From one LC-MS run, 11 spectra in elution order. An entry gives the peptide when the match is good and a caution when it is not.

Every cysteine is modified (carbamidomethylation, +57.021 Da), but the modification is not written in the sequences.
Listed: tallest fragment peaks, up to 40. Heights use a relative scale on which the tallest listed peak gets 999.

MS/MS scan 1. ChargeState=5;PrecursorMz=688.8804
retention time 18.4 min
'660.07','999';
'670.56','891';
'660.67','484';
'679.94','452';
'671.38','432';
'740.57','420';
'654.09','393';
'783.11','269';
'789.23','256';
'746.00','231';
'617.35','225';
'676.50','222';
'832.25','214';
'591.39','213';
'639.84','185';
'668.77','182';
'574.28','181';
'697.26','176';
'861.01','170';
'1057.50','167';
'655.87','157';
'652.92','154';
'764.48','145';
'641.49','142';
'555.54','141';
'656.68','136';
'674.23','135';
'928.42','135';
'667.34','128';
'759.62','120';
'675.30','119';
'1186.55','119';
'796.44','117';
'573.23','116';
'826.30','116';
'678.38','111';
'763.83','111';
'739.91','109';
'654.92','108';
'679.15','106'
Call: EEEGKEDEEEEEGAEDDEEESKEEEEKPK via the M+1 peak
Match probability: 90%
Next best: none in contention
PTMs: none; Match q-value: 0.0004; Residues the ladder does not order: E1-K5, E6-E8, G13-E15, D16-K29
Matched peaks:
'660.07','999' y17+++;
'670.56','891' unknown;
'660.67','484' unknown;
'679.94','452' unknown;
'671.38','432' unknown;
'740.57','420' unknown;
'654.09','393' unknown;
'783.11','269' unknown;
'789.23','256' y20+++ or a7;
'746.00','231' y12++ or y19+++;
'617.35','225' unknown;
'676.50','222' unknown;
'832.25','214' y21+++;
'591.39','213' unknown;
'639.84','185' unknown;
'668.77','182' unknown;
'574.28','181' unknown;
'697.26','176' unknown;
'861.01','170' y14++;
'1057.50','167' unknown;
'655.87','157' unknown;
'652.92','154' unknown;
'764.48','145' unknown;
'641.49','142' unknown;
'555.54','141' unknown;
'656.68','136' unknown;
'674.23','135' unknown;
'928.42','135' b8-H2O;
'667.34','128' b11++;
'759.62','120' unknown;
'675.30','119' unknown;
'1186.55','119' unknown;
'796.44','117' unknown;
'573.23','116' b5;
'826.30','116' unknown;
'678.38','111' unknown;
'763.83','111' unknown;
'739.91','109' unknown;
'654.92','108' unknown;
'679.15','106' unknown

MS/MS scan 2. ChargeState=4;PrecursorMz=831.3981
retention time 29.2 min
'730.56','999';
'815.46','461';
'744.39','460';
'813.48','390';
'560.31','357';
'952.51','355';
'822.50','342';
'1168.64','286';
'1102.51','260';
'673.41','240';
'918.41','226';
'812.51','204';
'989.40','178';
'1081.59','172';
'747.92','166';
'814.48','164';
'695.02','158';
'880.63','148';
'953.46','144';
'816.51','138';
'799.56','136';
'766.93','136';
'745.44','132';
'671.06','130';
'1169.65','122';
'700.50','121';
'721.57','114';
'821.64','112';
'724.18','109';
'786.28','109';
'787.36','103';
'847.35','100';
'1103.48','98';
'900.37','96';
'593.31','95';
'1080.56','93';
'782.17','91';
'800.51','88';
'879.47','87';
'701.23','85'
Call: AAEEVKTEEAAPKEPAM(ox)ASAAAAGGSGSAAGFGGAGK via the M+2 peak
Match probability: 70%
Next best: none in contention
Matched peaks:
'730.56','999' unknown;
'815.46','461' unknown;
'744.39','460' unknown;
'813.48','390' unknown;
'560.31','357' unknown;
'952.51','355' unknown;
'822.50','342' y10;
'1168.64','286' unknown;
'1102.51','260' unknown;
'673.41','240' unknown;
'918.41','226' unknown;
'812.51','204' unknown;
'989.40','178' unknown;
'1081.59','172' unknown;
'747.92','166' b23+++;
'814.48','164' unknown;
'695.02','158' unknown;
'880.63','148' unknown;
'953.46','144' unknown;
'816.51','138' unknown;
'799.56','136' unknown;
'766.93','136' b24+++;
'745.44','132' unknown;
'671.06','130' unknown;
'1169.65','122' unknown;
'700.50','121' unknown;
'721.57','114' unknown;
'821.64','112' unknown;
'724.18','109' unknown;
'786.28','109' unknown;
'787.36','103' unknown;
'847.35','100' unknown;
'1103.48','98' unknown;
'900.37','96' unknown;
'593.31','95' y7;
'1080.56','93' y14;
'782.17','91' unknown;
'800.51','88' unknown;
'879.47','87' y11;
'701.23','85' unknown

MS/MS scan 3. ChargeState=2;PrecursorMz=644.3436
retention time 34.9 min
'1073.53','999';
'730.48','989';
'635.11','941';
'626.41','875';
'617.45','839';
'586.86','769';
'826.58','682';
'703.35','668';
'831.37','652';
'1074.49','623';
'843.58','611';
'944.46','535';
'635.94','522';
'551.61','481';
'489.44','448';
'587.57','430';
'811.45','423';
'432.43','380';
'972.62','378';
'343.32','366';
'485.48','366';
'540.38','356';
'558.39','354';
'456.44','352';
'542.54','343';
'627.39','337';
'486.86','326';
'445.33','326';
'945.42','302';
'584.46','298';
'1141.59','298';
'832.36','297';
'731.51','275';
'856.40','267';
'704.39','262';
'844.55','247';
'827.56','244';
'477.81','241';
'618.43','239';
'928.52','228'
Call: DAEELLKENVK
Match probability: 99%
Next best: none in contention
PTMs: none; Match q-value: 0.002; Residues the ladder does not order: N9-V10
Matched peaks:
'1073.53','999' unknown;
'730.48','989' y6;
'635.11','941' p-H2O++;
'626.41','875' unknown;
'617.45','839' y5;
'586.86','769' y10++;
'826.58','682' unknown;
'703.35','668' unknown;
'831.37','652' unknown;
'1074.49','623' unknown;
'843.58','611' y7;
'944.46','535' unknown;
'635.94','522' unknown;
'551.61','481' y9++;
'489.44','448' y4;
'587.57','430' unknown;
'811.45','423' unknown;
'432.43','380' unknown;
'972.62','378' y8;
'343.32','366' unknown;
'485.48','366' unknown;
'540.38','356' unknown;
'558.39','354' b5;
'456.44','352' unknown;
'542.54','343' unknown;
'627.39','337' unknown;
'486.86','326' y8++;
'445.33','326' b4;
'945.42','302' unknown;
'584.46','298' unknown;
'1141.59','298' b10;
'832.36','297' unknown;
'731.51','275' y6 isotope;
'856.40','267' unknown;
'704.39','262' unknown;
'844.55','247' y7 isotope;
'827.56','244' unknown;
'477.81','241' y8-H2O++;
'618.43','239' y5 isotope;
'928.52','228' b8

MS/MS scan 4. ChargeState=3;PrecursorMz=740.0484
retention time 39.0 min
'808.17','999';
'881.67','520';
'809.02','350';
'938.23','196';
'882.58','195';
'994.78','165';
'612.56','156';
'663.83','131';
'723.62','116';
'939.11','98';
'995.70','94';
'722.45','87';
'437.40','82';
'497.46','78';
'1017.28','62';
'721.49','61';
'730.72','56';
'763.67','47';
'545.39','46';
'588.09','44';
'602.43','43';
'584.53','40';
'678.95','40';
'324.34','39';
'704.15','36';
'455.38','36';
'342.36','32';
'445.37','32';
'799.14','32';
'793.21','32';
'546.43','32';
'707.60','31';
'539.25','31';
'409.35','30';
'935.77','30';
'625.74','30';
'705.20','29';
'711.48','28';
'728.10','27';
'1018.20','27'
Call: EVLLFPAMKPEEQGGKKEDA via the M+2 peak
Match probability: 90%
Next best: none in contention
PTMs: none; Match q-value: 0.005; Residues the ladder does not order: E1-V2, P6-A7, M8-A20
Matched peaks:
'808.17','999' y15++;
'881.67','520' y16++;
'809.02','350' unknown;
'938.23','196' y17++;
'882.58','195' unknown;
'994.78','165' y18++;
'612.56','156' unknown;
'663.83','131' y18+++;
'723.62','116' y13++;
'939.11','98' unknown;
'995.70','94' unknown;
'722.45','87' unknown;
'437.40','82' b4-H2O;
'497.46','78' unknown;
'1017.28','62' unknown;
'721.49','61' unknown;
'730.72','56' unknown;
'763.67','47' unknown;
'545.39','46' unknown;
'588.09','44' unknown;
'602.43','43' b5;
'584.53','40' unknown;
'678.95','40' unknown;
'324.34','39' unknown;
'704.15','36' unknown;
'455.38','36' b4;
'342.36','32' b3;
'445.37','32' unknown;
'799.14','32' unknown;
'793.21','32' unknown;
'546.43','32' unknown;
'707.60','31' unknown;
'539.25','31' unknown;
'409.35','30' unknown;
'935.77','30' unknown;
'625.74','30' unknown;
'705.20','29' unknown;
'711.48','28' unknown;
'728.10','27' unknown;
'1018.20','27' unknown

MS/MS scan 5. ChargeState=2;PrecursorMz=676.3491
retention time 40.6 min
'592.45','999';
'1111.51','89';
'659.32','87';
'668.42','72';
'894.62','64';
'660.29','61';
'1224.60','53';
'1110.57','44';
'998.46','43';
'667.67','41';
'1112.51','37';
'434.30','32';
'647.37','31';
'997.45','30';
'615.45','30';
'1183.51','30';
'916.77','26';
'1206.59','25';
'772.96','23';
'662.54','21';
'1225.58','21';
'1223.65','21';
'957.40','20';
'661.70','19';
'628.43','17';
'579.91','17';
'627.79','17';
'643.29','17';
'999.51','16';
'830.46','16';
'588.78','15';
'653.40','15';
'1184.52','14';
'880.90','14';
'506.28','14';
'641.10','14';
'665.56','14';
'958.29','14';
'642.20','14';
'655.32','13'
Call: KILSEEFGWDK
Match probability: 65%
Next best: none in contention
Matched peaks:
'592.45','999' unknown;
'1111.51','89' unknown;
'659.32','87' unknown;
'668.42','72' unknown;
'894.62','64' unknown;
'660.29','61' unknown;
'1224.60','53' unknown;
'1110.57','44' y9;
'998.46','43' unknown;
'667.67','41' unknown;
'1112.51','37' unknown;
'434.30','32' unknown;
'647.37','31' unknown;
'997.45','30' y8;
'615.45','30' unknown;
'1183.51','30' unknown;
'916.77','26' unknown;
'1206.59','25' y10-NH3;
'772.96','23' unknown;
'662.54','21' unknown;
'1225.58','21' unknown;
'1223.65','21' y10;
'957.40','20' unknown;
'661.70','19' unknown;
'628.43','17' unknown;
'579.91','17' unknown;
'627.79','17' unknown;
'643.29','17' unknown;
'999.51','16' unknown;
'830.46','16' unknown;
'588.78','15' unknown;
'653.40','15' unknown;
'1184.52','14' unknown;
'880.90','14' unknown;
'506.28','14' unknown;
'641.10','14' unknown;
'665.56','14' unknown;
'958.29','14' unknown;
'642.20','14' unknown;
'655.32','13' unknown

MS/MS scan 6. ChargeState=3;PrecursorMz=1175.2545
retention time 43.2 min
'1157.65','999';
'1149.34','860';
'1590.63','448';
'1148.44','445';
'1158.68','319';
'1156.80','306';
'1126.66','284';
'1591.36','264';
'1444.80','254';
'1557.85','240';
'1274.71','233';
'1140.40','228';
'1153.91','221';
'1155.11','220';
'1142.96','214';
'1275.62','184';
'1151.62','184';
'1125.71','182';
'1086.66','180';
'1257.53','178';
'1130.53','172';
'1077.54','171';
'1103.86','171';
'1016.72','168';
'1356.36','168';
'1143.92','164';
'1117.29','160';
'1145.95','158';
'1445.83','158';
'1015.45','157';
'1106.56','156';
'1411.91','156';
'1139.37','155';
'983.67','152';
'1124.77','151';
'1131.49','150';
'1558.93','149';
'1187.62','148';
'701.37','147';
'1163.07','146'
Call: KNTPGADNVIISTHCQNDLGLSTANSLAGAQAGAR via the M+1 peak
Match probability: 80%
Next best: none in contention
Matched peaks:
'1157.65','999' unknown;
'1149.34','860' unknown;
'1590.63','448' y32++;
'1148.44','445' unknown;
'1158.68','319' unknown;
'1156.80','306' y23++;
'1126.66','284' unknown;
'1591.36','264' unknown;
'1444.80','254' y16;
'1557.85','240' y17;
'1274.71','233' y14;
'1140.40','228' unknown;
'1153.91','221' unknown;
'1155.11','220' unknown;
'1142.96','214' unknown;
'1275.62','184' y14 isotope;
'1151.62','184' unknown;
'1125.71','182' unknown;
'1086.66','180' y12;
'1257.53','178' y25++ or y14-NH3;
'1130.53','172' unknown;
'1077.54','171' unknown;
'1103.86','171' unknown;
'1016.72','168' unknown;
'1356.36','168' unknown;
'1143.92','164' unknown;
'1117.29','160' unknown;
'1145.95','158' unknown;
'1445.83','158' y16 isotope;
'1015.45','157' y11;
'1106.56','156' y22++ or b11-NH3;
'1411.91','156' b27++;
'1139.37','155' unknown;
'983.67','152' b18++;
'1124.77','151' unknown;
'1131.49','150' unknown;
'1558.93','149' y17 isotope;
'1187.62','148' y13;
'701.37','147' y8;
'1163.07','146' unknown

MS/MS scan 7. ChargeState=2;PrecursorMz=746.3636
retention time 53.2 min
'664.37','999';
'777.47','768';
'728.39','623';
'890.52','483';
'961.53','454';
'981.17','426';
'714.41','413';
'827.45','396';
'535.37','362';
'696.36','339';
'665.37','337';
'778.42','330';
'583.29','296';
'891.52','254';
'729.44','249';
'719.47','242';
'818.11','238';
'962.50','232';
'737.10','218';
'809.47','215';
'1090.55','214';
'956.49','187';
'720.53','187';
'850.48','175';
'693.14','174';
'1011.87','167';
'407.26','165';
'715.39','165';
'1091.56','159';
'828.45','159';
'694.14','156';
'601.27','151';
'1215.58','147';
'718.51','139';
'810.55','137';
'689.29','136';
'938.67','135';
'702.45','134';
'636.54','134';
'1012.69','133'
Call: EEAAEALIEQMTR via the M+1 peak
Match probability: 99%
Next best: none in contention
PTMs: none; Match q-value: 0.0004; Residues the ladder does not order: E1-A4, T12-R13
Matched peaks:
'664.37','999' y5;
'777.47','768' y6;
'728.39','623' unknown;
'890.52','483' y7;
'961.53','454' y8;
'981.17','426' unknown;
'714.41','413' b7;
'827.45','396' b8;
'535.37','362' y4;
'696.36','339' b7-H2O;
'665.37','337' y5 isotope;
'778.42','330' y6 isotope;
'583.29','296' b6-H2O;
'891.52','254' y7 isotope;
'729.44','249' unknown;
'719.47','242' unknown;
'818.11','238' unknown;
'962.50','232' y8 isotope;
'737.10','218' p-H2O++;
'809.47','215' b8-H2O;
'1090.55','214' y9;
'956.49','187' b9;
'720.53','187' unknown;
'850.48','175' unknown;
'693.14','174' unknown;
'1011.87','167' unknown;
'407.26','165' y3;
'715.39','165' b7 isotope;
'1091.56','159' y9 isotope;
'828.45','159' b8 isotope;
'694.14','156' unknown;
'601.27','151' b6;
'1215.58','147' b11;
'718.51','139' unknown;
'810.55','137' b8-H2O isotope;
'689.29','136' unknown;
'938.67','135' unknown;
'702.45','134' unknown;
'636.54','134' unknown;
'1012.69','133' unknown

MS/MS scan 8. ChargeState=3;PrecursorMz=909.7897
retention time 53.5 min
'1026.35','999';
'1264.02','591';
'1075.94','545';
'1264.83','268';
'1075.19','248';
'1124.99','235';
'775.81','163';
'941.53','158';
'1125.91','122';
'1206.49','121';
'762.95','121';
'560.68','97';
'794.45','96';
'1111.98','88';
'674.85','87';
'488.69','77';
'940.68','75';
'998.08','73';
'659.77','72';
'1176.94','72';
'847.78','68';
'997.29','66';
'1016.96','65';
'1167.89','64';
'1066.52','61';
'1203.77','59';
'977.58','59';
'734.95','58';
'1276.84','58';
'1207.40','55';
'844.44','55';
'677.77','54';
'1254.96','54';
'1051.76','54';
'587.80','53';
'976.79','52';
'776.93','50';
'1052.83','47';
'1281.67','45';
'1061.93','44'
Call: TVDYVVGLDQLGGKDDFETSVLAER via the M+1 peak
Match probability: 90%
Next best: TVDYVVGLDQ(deam)LGGKDDFETSVLAER, probability 10%
PTMs: none; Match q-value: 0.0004; Residues the ladder does not order: T1-V2, D9-D16, F17-E18, A23-R25
Matched peaks for the first candidate:
'1026.35','999' unknown;
'1264.02','591' y23++;
'1075.94','545' unknown;
'1264.83','268' unknown;
'1075.19','248' y20++;
'1124.99','235' y21++;
'775.81','163' y7;
'941.53','158' unknown;
'1125.91','122' unknown;
'1206.49','121' y22++;
'762.95','121' unknown;
'560.68','97' b5-H2O;
'794.45','96' unknown;
'1111.98','88' unknown;
'674.85','87' y6;
'488.69','77' y4;
'940.68','75' y17++;
'998.08','73' unknown;
'659.77','72' unknown;
'1176.94','72' b22++;
'847.78','68' b8;
'997.29','66' y18++;
'1016.96','65' y19-H2O++;
'1167.89','64' unknown;
'1066.52','61' unknown;
'1203.77','59' unknown;
'977.58','59' unknown;
'734.95','58' unknown;
'1276.84','58' unknown;
'1207.40','55' unknown;
'844.44','55' unknown;
'677.77','54' b6;
'1254.96','54' y23-H2O++;
'1051.76','54' y9;
'587.80','53' y5;
'976.79','52' b18++;
'776.93','50' y7 isotope;
'1052.83','47' unknown;
'1281.67','45' unknown;
'1061.93','44' b20-H2O++

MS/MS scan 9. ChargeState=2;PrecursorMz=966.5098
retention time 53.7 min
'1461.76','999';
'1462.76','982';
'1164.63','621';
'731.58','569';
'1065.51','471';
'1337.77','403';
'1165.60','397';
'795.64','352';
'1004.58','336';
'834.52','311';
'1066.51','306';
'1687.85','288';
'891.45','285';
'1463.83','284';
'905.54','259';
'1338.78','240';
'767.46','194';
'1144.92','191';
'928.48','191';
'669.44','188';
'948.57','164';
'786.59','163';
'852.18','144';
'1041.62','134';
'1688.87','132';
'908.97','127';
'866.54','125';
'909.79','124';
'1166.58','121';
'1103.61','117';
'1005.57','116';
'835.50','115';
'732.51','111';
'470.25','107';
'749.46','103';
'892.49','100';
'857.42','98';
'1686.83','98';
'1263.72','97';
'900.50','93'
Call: EVIQPTVVCAPSFAVWK via the M+1 peak
Match probability: 99%
Next best: none in contention
PTMs: only the fixed ones; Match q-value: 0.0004; Residues the ladder does not order: E1-V2, P5-T6, P11-K17
Matched peaks:
'1461.76','999' y13;
'1462.76','982' y13 isotope;
'1164.63','621' y10;
'731.58','569' y13++;
'1065.51','471' y9;
'1337.77','403' unknown;
'1165.60','397' y10 isotope;
'795.64','352' y14++;
'1004.58','336' unknown;
'834.52','311' y7;
'1066.51','306' y9 isotope;
'1687.85','288' unknown;
'891.45','285' unknown;
'1463.83','284' unknown;
'905.54','259' y8;
'1338.78','240' unknown;
'767.46','194' b7;
'1144.92','191' unknown;
'928.48','191' unknown;
'669.44','188' unknown;
'948.57','164' unknown;
'786.59','163' y14-H2O++;
'852.18','144' y15++;
'1041.62','134' unknown;
'1688.87','132' unknown;
'908.97','127' unknown;
'866.54','125' b8;
'909.79','124' unknown;
'1166.58','121' unknown;
'1103.61','117' unknown;
'1005.57','116' unknown;
'835.50','115' y7 isotope;
'732.51','111' unknown;
'470.25','107' b4;
'749.46','103' b7-H2O;
'892.49','100' unknown;
'857.42','98' unknown;
'1686.83','98' unknown;
'1263.72','97' y11;
'900.50','93' unknown

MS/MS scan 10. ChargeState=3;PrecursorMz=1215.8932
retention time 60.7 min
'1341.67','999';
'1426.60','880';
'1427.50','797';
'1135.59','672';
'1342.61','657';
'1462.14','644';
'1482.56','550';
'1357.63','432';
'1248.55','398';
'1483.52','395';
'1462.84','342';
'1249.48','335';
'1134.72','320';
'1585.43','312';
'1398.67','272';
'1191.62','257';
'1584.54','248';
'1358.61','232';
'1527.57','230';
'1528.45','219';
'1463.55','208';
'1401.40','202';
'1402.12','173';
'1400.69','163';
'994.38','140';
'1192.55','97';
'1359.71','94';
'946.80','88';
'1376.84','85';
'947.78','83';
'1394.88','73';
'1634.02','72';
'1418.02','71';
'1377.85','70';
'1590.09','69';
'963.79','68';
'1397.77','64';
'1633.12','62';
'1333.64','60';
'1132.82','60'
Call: YEALNMAGLWNLPAIFVCENN(deam)HYGM(ox)GTAEWR via the M+1 peak
Match probability: 45%
Next best: YEALNMAGLWNLPAIFVCEN(deam)NHYGM(ox)GTAEWR via the M+1 peak, probability 45%
Matched peaks for the first candidate:
'1341.67','999' y22++;
'1426.60','880' y24++;
'1427.50','797' unknown;
'1135.59','672' unknown;
'1342.61','657' unknown;
'1462.14','644' y25++;
'1482.56','550' unknown;
'1357.63','432' unknown;
'1248.55','398' y21++;
'1483.52','395' unknown;
'1462.84','342' unknown;
'1249.48','335' unknown;
'1134.72','320' y19++;
'1585.43','312' unknown;
'1398.67','272' unknown;
'1191.62','257' y20++;
'1584.54','248' y27++;
'1358.61','232' unknown;
'1527.57','230' y26++ or b14-NH3;
'1528.45','219' unknown;
'1463.55','208' b25++;
'1401.40','202' unknown;
'1402.12','173' unknown;
'1400.69','163' unknown;
'994.38','140' y16++;
'1192.55','97' unknown;
'1359.71','94' unknown;
'946.80','88' unknown;
'1376.84','85' b12;
'947.78','83' unknown;
'1394.88','73' unknown;
'1634.02','72' unknown;
'1418.02','71' unknown;
'1377.85','70' b12 isotope;
'1590.09','69' unknown;
'963.79','68' unknown;
'1397.77','64' unknown;
'1633.12','62' unknown;
'1333.64','60' unknown;
'1132.82','60' unknown

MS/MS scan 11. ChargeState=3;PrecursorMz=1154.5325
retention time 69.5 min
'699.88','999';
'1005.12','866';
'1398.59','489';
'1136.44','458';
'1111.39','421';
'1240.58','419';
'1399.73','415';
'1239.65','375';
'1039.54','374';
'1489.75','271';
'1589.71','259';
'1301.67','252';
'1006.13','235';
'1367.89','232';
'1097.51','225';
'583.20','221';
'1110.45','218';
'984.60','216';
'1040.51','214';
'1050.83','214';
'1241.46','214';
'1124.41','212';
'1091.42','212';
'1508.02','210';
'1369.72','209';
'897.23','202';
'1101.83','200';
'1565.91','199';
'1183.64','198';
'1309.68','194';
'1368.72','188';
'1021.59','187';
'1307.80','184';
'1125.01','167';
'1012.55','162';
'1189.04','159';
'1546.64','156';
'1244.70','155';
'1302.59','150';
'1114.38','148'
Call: LGLSIDEEVEEGLGAADDDLPPLEEDAAAGEGSR with a sodium ion in place of a proton (+21.982 Da) (unlocalised)
Match probability: 40%
Next best: none in contention
Matched peaks:
'699.88','999' y14++;
'1005.12','866' unknown;
'1398.59','489' y14;
'1136.44','458' unknown;
'1111.39','421' unknown;
'1240.58','419' unknown;
'1399.73','415' y14 isotope;
'1239.65','375' unknown;
'1039.54','374' y21++;
'1489.75','271' y29++;
'1589.71','259' y31++;
'1301.67','252' y13;
'1006.13','235' unknown;
'1367.89','232' y27++;
'1097.51','225' unknown;
'583.20','221' unknown;
'1110.45','218' unknown;
'984.60','216' unknown;
'1040.51','214' unknown;
'1050.83','214' unknown;
'1241.46','214' unknown;
'1124.41','212' y23++;
'1091.42','212' y11;
'1508.02','210' b30++;
'1369.72','209' unknown;
'897.23','202' unknown;
'1101.83','200' unknown;
'1565.91','199' unknown;
'1183.64','198' unknown;
'1309.68','194' unknown;
'1368.72','188' unknown;
'1021.59','187' unknown;
'1307.80','184' unknown;
'1125.01','167' unknown;
'1012.55','162' unknown;
'1189.04','159' y24++;
'1546.64','156' y30++;
'1244.70','155' y25-H2O++;
'1302.59','150' y13 isotope;
'1114.38','148' unknown

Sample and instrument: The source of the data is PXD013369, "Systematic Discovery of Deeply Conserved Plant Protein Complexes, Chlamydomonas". This one is from Chlamydomonas reinhardtii. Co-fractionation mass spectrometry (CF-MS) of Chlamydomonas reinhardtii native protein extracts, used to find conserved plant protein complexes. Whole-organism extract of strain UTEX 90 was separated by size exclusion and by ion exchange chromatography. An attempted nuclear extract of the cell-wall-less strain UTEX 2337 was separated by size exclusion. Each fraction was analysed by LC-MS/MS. Recorded for this sample: run type: fraction series; material: whole cells; fraction: 50. Digestion was done with trypsin. The data were collected using CID fragmentation. Fragment m/z values are accurate only to about 0.5.